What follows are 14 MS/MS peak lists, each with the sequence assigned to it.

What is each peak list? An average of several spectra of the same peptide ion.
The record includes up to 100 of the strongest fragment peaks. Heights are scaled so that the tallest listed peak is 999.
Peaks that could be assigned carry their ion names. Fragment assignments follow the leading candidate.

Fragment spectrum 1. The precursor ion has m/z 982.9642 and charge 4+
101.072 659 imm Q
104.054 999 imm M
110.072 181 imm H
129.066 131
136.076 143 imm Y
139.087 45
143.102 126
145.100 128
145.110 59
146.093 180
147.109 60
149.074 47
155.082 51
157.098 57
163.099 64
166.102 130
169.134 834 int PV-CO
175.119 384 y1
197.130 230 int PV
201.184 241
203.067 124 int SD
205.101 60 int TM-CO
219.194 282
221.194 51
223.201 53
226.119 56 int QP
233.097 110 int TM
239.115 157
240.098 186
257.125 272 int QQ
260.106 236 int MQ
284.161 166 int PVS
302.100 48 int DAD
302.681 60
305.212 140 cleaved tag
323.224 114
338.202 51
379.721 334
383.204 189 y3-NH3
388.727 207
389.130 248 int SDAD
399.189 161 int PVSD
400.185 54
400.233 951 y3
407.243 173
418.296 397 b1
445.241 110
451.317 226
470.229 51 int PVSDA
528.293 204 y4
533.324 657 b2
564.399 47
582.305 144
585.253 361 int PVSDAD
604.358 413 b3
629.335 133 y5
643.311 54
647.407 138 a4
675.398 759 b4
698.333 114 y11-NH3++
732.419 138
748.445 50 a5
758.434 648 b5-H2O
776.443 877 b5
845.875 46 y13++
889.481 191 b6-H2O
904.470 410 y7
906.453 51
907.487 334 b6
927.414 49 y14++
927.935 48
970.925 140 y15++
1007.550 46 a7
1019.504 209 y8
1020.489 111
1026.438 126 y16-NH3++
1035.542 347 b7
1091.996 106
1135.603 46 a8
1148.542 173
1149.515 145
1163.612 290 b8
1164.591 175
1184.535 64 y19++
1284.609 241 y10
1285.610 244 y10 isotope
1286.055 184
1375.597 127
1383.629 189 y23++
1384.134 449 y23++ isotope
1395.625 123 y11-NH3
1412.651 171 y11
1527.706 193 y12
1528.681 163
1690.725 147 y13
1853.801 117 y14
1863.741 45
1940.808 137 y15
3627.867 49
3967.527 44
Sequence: (itraq8)-LDAATMQQPVSDADIQSYYDQHQDQFTQPQR, probability 0.99

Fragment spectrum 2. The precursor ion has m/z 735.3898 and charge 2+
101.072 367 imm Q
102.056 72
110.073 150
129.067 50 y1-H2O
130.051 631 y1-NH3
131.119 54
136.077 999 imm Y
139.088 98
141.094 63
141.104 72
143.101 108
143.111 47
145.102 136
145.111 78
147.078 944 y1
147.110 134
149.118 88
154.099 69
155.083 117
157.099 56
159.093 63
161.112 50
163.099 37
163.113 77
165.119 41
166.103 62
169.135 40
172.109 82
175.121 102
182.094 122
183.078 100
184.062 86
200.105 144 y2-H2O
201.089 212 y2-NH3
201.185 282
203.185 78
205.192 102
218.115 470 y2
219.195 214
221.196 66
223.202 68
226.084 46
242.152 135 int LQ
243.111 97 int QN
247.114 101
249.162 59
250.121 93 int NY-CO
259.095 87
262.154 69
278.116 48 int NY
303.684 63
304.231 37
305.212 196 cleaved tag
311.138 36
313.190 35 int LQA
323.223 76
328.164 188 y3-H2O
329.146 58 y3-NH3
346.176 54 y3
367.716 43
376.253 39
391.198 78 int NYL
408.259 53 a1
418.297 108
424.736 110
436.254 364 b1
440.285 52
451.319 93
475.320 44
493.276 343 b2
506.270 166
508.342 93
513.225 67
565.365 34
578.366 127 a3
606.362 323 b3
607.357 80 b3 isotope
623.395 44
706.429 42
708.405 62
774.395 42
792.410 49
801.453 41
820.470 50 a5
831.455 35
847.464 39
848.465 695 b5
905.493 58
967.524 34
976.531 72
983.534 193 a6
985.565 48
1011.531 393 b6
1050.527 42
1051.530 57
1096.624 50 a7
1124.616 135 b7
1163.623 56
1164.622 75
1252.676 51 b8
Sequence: (itraq8)-MGLQNYLQAQ, probability 0.99

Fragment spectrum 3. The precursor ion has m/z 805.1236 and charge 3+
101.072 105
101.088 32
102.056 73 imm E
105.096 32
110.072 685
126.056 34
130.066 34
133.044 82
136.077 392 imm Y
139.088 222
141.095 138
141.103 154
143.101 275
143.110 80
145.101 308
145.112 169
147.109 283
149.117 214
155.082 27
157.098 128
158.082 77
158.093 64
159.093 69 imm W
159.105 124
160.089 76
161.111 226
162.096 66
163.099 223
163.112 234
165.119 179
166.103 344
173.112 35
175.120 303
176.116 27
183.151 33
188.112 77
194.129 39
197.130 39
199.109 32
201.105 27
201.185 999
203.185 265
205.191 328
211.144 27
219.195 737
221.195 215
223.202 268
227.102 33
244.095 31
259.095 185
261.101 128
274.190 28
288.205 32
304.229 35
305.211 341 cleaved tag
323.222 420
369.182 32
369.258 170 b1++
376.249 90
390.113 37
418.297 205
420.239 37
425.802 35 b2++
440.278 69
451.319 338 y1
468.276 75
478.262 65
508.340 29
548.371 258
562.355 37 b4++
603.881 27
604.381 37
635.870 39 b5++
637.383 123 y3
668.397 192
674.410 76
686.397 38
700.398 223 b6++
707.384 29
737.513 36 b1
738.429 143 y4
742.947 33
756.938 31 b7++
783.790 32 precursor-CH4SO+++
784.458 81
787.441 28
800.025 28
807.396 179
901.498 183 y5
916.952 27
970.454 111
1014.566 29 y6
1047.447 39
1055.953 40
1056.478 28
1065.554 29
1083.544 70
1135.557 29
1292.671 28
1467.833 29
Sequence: (itraq8)-K(itraq8)ISWM(ox)EIYTGEK(itraq8), probability 0.90

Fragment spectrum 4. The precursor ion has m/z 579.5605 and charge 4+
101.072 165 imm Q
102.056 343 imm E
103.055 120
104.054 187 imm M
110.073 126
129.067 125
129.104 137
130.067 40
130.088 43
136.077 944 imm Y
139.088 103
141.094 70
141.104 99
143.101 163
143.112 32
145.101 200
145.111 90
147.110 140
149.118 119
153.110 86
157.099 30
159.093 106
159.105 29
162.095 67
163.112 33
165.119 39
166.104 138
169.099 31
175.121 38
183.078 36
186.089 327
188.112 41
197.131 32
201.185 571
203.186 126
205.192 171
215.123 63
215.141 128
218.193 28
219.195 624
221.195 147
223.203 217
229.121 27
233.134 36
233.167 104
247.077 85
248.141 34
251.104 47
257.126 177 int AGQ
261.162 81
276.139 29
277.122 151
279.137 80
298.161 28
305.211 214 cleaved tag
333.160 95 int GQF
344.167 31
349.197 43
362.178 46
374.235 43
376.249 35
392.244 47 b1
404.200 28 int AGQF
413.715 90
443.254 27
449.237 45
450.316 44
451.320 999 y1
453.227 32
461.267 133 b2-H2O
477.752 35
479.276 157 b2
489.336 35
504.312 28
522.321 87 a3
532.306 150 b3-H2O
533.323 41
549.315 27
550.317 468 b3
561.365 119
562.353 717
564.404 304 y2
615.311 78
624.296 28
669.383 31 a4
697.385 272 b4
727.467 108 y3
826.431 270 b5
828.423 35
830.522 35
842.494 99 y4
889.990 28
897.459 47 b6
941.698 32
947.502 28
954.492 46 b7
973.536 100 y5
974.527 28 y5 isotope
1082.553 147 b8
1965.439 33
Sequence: (itraq8)-SSAFEAGQFIMDYLK(itraq8), probability 0.99

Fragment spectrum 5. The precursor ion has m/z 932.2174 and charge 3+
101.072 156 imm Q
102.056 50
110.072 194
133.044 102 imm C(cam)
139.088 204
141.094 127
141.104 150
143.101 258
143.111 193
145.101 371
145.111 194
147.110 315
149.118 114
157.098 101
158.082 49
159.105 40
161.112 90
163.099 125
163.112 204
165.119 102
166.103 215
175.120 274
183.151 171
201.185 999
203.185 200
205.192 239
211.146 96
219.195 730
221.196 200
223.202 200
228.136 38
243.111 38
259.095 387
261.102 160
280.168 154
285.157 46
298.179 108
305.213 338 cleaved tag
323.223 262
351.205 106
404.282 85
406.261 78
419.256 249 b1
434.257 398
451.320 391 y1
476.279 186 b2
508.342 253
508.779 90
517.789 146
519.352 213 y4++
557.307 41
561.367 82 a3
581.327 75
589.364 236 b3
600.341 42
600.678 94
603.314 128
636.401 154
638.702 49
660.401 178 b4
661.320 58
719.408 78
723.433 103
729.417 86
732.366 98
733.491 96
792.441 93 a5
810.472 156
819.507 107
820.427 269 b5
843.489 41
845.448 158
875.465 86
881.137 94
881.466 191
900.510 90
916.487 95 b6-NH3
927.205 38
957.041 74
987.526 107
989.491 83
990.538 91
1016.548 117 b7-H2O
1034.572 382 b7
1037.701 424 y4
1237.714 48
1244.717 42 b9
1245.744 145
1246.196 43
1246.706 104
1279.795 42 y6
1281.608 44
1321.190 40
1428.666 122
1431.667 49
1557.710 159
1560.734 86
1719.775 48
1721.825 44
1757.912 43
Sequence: (itraq8)-NGLAC(cam)ITPISALNQPGK(itraq8)K(itraq8), probability 0.99

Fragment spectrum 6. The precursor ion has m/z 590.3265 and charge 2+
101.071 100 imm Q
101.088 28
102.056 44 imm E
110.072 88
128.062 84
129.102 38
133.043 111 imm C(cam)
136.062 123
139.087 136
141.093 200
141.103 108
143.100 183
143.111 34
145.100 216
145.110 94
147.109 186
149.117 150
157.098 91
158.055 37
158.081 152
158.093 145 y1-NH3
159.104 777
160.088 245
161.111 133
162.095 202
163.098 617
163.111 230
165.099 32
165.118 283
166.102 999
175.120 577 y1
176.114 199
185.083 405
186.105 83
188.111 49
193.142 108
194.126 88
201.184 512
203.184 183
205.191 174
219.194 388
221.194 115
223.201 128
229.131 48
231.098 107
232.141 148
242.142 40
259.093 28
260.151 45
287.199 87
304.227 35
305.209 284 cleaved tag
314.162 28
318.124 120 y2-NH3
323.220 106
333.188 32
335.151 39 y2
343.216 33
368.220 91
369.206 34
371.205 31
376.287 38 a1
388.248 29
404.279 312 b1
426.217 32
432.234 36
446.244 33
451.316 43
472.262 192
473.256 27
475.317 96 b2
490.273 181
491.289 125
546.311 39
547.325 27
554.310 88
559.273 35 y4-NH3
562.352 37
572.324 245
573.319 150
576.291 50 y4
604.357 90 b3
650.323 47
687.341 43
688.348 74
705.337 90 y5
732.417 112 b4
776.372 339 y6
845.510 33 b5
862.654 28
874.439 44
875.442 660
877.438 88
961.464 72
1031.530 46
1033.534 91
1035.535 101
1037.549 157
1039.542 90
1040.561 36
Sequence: (itraq8)-VAEQLC(cam)R, probability 0.90

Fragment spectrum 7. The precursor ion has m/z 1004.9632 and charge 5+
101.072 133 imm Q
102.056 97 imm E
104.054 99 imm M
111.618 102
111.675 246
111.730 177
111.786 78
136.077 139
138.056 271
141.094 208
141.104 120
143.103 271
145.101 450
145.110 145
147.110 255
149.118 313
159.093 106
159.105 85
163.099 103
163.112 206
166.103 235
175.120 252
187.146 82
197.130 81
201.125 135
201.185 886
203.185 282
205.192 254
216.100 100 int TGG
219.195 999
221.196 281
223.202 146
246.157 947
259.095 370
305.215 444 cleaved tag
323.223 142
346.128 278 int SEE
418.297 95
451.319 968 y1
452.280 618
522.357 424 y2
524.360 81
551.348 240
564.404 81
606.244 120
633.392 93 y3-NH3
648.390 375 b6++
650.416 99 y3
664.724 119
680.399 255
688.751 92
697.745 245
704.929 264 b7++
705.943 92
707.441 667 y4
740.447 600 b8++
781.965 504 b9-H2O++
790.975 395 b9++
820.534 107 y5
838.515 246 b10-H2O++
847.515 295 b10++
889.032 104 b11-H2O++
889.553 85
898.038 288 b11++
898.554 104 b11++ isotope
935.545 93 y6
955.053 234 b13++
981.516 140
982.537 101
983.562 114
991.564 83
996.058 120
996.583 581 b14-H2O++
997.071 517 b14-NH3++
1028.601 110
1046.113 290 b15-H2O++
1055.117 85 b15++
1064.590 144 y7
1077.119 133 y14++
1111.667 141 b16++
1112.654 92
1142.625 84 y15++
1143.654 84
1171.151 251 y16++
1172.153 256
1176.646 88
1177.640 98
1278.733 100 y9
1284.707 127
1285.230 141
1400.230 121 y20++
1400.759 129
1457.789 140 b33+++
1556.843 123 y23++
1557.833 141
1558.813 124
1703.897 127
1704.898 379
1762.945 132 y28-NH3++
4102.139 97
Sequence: (itraq8)-K(itraq8)AMLQDIATLTGGTVISEEIGMELEK(itraq8)ATLEDLGQAK(itraq8), probability 0.99

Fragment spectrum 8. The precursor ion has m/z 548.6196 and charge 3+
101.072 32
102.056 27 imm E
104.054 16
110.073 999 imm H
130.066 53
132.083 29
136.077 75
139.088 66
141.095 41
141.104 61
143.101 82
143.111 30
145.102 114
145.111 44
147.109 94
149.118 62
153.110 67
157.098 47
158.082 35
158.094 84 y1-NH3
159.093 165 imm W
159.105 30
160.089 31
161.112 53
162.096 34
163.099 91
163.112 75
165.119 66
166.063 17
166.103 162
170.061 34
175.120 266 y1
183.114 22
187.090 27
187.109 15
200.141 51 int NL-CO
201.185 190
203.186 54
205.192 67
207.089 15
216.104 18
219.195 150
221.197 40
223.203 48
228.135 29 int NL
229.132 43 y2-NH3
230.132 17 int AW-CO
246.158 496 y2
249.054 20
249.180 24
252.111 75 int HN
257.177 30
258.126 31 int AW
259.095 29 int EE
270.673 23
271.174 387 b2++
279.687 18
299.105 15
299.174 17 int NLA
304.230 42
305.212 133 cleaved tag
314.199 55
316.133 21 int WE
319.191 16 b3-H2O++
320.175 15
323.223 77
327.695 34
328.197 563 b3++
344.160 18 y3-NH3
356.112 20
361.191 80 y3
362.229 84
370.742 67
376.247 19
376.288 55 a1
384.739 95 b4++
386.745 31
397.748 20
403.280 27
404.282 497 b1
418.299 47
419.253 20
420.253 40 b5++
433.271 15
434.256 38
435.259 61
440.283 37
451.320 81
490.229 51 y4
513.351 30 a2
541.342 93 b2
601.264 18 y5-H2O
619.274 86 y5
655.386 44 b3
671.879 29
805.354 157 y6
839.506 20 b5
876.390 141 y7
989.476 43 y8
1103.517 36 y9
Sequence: (itraq8)-VHNLAWEEDAR, probability 0.99

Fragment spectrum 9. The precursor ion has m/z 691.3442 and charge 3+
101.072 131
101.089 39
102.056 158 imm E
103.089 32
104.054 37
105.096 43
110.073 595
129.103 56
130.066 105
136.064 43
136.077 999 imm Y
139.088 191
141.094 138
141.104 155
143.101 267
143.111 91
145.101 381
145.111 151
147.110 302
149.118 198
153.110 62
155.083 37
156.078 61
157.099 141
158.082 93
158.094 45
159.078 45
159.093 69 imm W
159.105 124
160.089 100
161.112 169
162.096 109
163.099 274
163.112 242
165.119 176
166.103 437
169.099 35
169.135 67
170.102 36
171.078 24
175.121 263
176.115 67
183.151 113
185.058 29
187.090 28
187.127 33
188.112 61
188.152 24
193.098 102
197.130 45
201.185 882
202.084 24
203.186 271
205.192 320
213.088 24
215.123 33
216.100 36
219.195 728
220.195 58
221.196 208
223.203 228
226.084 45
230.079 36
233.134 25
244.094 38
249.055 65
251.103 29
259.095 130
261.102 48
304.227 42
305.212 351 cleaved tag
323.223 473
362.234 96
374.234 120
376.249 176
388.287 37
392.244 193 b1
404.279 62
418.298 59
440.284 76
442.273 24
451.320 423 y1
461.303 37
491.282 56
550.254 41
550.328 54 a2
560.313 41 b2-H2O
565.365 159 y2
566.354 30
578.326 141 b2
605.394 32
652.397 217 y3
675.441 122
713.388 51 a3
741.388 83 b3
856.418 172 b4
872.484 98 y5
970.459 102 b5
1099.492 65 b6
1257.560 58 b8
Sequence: (itraq8)-SWYDNETGYSNK(itraq8), probability 0.99

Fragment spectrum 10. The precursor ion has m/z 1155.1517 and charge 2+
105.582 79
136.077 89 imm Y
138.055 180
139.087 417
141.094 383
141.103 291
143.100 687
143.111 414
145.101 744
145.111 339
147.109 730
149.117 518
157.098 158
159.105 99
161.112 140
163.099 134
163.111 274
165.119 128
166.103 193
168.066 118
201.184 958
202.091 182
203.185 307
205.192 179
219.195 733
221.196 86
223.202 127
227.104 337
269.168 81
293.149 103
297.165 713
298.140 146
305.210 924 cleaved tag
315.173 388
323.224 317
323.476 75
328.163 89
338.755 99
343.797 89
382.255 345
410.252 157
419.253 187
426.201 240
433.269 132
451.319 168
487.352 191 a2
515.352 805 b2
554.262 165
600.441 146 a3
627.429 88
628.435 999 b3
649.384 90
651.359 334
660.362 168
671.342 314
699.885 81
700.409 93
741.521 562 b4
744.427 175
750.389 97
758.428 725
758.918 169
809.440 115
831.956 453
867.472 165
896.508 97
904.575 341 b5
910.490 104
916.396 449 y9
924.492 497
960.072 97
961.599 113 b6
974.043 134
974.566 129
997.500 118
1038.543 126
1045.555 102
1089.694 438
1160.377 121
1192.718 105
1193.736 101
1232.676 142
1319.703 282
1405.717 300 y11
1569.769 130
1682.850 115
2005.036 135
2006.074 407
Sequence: (itraq8)-PLLIYGK(itraq8)PEAQQASGE, probability 0.90

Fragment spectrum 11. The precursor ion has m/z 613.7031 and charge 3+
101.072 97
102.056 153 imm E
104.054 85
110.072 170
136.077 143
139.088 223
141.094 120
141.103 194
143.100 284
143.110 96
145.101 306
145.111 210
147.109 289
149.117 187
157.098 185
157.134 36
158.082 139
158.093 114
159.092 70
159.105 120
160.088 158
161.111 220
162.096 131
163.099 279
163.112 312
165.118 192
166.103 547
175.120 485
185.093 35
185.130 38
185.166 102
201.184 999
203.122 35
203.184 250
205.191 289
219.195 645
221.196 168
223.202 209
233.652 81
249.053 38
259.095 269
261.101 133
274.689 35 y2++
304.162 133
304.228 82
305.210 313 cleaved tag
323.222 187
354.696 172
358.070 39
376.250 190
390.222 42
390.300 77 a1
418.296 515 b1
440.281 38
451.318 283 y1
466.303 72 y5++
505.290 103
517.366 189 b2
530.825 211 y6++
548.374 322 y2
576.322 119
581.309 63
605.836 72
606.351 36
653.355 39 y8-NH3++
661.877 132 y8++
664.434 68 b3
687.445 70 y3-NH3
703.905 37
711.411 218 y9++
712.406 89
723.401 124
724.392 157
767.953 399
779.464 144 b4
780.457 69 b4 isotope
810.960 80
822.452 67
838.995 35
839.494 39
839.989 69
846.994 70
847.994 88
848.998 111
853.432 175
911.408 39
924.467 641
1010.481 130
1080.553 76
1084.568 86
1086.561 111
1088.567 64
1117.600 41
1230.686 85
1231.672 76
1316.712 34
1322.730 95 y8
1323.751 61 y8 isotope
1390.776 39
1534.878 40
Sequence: (itraq8)-LVFDENLRPK(itraq8), probability 0.99

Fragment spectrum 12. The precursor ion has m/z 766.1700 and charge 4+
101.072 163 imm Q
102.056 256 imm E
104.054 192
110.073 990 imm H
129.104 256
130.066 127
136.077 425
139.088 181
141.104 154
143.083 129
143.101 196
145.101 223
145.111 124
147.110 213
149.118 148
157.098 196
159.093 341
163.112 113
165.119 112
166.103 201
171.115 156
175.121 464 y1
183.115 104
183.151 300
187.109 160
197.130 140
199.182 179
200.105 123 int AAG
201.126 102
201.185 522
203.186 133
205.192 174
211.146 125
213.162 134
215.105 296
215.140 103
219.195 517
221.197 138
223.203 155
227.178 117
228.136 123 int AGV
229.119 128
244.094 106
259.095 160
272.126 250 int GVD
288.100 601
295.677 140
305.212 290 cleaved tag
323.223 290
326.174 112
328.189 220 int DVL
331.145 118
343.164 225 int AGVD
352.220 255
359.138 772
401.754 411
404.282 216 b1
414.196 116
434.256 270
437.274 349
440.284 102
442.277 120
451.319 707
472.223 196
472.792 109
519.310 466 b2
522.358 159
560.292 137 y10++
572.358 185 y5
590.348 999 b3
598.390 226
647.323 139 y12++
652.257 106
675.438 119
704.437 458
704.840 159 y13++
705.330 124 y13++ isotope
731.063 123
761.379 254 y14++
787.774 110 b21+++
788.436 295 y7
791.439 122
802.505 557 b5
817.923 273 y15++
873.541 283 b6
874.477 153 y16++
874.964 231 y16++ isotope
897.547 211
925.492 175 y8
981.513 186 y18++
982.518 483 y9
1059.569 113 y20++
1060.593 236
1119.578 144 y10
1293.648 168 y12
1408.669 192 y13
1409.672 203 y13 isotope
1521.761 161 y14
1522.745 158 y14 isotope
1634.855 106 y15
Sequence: (itraq8)-VDALVAAGVDVLLIDSSHGHSEGVLQR, probability 0.99

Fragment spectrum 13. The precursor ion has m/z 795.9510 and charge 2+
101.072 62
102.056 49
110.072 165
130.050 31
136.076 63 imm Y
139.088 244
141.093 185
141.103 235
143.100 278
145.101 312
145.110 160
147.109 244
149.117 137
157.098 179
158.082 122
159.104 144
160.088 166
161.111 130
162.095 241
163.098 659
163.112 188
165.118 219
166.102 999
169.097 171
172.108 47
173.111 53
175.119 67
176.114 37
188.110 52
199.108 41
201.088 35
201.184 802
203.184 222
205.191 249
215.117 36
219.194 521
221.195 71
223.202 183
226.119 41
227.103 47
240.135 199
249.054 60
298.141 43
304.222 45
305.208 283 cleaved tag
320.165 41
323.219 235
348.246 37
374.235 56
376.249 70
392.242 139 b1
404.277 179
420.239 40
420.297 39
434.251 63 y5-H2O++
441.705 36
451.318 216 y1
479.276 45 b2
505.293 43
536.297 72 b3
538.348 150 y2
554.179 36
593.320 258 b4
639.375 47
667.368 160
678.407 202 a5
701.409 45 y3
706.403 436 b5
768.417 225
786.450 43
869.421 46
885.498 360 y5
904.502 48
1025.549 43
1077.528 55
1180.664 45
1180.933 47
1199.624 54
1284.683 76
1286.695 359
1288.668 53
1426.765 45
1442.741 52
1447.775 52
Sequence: (itraq8)-SSGGLPSYSK(itraq8), probability 0.90

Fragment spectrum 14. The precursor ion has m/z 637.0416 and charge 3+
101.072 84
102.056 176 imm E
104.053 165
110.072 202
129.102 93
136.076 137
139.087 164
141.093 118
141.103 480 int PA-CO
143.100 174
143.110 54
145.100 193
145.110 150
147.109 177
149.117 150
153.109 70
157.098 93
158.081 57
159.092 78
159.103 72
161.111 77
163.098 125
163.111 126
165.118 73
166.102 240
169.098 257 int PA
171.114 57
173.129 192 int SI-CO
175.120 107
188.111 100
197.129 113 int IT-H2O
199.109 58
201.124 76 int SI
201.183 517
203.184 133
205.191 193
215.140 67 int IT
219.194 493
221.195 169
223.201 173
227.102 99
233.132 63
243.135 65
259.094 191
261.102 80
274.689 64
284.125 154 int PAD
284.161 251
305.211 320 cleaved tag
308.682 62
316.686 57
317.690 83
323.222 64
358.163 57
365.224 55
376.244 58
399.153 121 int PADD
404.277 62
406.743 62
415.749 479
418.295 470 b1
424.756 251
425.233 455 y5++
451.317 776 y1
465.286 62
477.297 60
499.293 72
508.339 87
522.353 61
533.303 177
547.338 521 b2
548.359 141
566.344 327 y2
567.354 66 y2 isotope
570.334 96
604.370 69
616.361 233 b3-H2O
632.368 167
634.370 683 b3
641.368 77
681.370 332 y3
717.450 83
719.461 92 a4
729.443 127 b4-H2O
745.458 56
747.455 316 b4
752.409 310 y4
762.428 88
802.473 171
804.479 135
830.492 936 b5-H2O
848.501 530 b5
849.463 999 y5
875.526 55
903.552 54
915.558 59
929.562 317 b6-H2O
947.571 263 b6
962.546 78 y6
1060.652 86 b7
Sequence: (itraq8)-LESITVLPADDK(itraq8), probability 0.99

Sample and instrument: Origin (species): Escherichia coli. The fragments were produced by HCD.